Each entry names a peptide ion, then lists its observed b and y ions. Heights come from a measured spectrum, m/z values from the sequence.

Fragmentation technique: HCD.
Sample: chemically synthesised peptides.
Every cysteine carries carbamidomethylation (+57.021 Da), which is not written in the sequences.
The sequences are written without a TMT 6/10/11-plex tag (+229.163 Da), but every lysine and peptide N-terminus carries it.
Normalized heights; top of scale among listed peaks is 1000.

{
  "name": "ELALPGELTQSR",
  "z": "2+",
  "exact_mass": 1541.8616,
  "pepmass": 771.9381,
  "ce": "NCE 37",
  "mass": [175.119,262.151,359.213,390.210,444.233,472.297,491.257,543.334,604.341,656.418,733.384,753.471,790.405,810.492,887.458,939.535,1000.542,1052.619,1071.579,1153.667,1184.663,1281.725,1368.757],
  "i": [190,50,590,30,20,480,50,1000,220,810,20,20,60,50,860,200,200,60,260,30,280,10,60],
  "label": ["y1","y2","b1","y3","y8++","b2","y4","b3","y5","b4","y6","b5","y7","b6","y8","b7","y9","b8","y10","b9","y11","b10","b11"]
}

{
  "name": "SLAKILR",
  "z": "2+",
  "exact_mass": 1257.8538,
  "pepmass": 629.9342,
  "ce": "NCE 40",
  "mass": [175.119,288.203,317.202,401.287,415.295,429.794,430.286,471.837,486.336,501.323,542.878,758.545,829.582,858.581,942.666,971.665],
  "i": [1000,100,350,90,40,340,320,30,420,230,370,50,180,350,170,220],
  "label": ["y1","y2","b1","y3","y5++","b4++","b2","y6++","b5++","b3","b6++","y4","y5","b4","y6","b5"]
}

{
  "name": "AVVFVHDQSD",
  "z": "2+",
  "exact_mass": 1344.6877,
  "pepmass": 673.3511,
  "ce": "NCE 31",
  "mass": [134.045,221.077,301.207,349.135,400.276,441.774,464.162,499.287,563.316,601.221,606.832,646.413,700.290,745.481,847.358,882.540,946.427,997.567,1045.495],
  "i": [40,30,80,60,130,370,50,1000,810,340,400,610,60,950,30,150,20,110,10],
  "label": ["y1","y2","b1","y3","b2","b6++","y4","b7++","b8++","y5","b9++","b4","y6","b5","y7","b6","y8","b7","y9"]
}

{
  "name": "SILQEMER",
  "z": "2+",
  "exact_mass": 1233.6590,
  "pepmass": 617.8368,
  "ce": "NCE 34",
  "mass": [175.119,304.162,317.202,430.286,435.202,543.370,564.245,671.429,692.303,800.472,805.387,918.471,931.512,1060.555],
  "i": [1000,50,340,330,470,430,70,420,120,770,230,190,210,290],
  "label": ["y1","y2","b1","b2","y3","b3","y4","b4","y5","b5","y6","y7","b6","b7"]
}

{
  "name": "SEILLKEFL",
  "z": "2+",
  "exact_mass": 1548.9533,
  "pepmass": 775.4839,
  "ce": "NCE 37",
  "mass": [132.102,279.170,317.202,446.245,559.329,571.881,636.402,672.413,709.937,765.471,785.497,878.555,991.639,1104.723,1233.766],
  "i": [20,30,390,1000,690,610,950,730,450,380,450,270,220,120,80],
  "label": ["y1","y2","b1","b2","b3","b6++","b7++","b4","b8++","y4","b5","y5","y6","y7","y8"]
}

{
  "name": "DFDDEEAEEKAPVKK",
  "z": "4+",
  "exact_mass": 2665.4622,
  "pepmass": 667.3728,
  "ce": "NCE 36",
  "mass": [345.197,367.270,376.276,416.805,453.321,465.331,492.266,496.336,500.850,539.350,563.029,606.043,607.292,649.057,679.479,687.400,722.319,725.742,733.534,744.000,764.405,774.765,808.521,832.602,833.896,844.040,851.362,869.415,908.561,929.655,967.475,973.082,980.405,1000.692,1030.596,1051.442,1088.109,1180.484,1309.527],
  "i": [550,130,370,30,530,1000,120,620,450,200,740,310,510,640,200,470,540,70,90,120,90,240,110,20,190,100,210,190,60,250,20,10,210,60,20,80,20,60,20],
  "label": ["b1","y2++","y1","y3++","y6+++","y4++","b2","y7+++","y5++","y8+++","y9+++","y10+++","b3","y11+++","y6++","y12+++","b4","y13+++","y2","y7++","b14+++","y14+++","y8++","y3","b10++","y9++","b5","b11++","y10++","y4","b13++","y11++","b6","y5","y12++","b7","y13++","b8","b9"]
}

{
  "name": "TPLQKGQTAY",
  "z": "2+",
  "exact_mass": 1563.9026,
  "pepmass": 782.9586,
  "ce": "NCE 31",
  "mass": [331.218,513.839,541.355,542.350,606.379,617.853,656.903,669.413,692.422,896.504,1024.562,1137.646,1234.699],
  "i": [570,110,50,70,250,190,410,80,400,150,100,60,1000],
  "label": ["b1","b5++","b3","b6++","b7++","y9++","b8++","b4","b9++","y6","y7","y8","y9"]
}

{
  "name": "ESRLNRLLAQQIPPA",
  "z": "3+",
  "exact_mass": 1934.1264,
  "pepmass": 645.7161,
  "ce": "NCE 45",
  "mass": [187.108,284.160,301.677,359.213,415.240,446.245,493.291,549.833,602.346,606.375,641.893,705.923,769.952,829.473],
  "i": [1000,570,20,70,20,10,40,20,20,30,130,260,90,20],
  "label": ["y2","y3","b3++","b1","b5++","b2","b6++","b7++","b3","b8++","b9++","b10++","b11++","b5"]
}

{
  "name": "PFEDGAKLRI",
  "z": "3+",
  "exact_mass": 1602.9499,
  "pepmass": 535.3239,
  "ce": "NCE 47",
  "mass": [132.102,288.203,327.223,401.287,443.805,474.291,501.319,602.342,603.334,639.374,718.361,775.382,846.419,886.604,1001.630,1130.673,1277.741],
  "i": [125,438,62,188,1000,1000,125,625,688,125,1000,438,188,312,62,188,125],
  "label": ["y1","y2","b1","y3","y6++","b2","y7++","b7++","b3","y9++","b4","b5","b6","y6","y7","y8","y9"]
}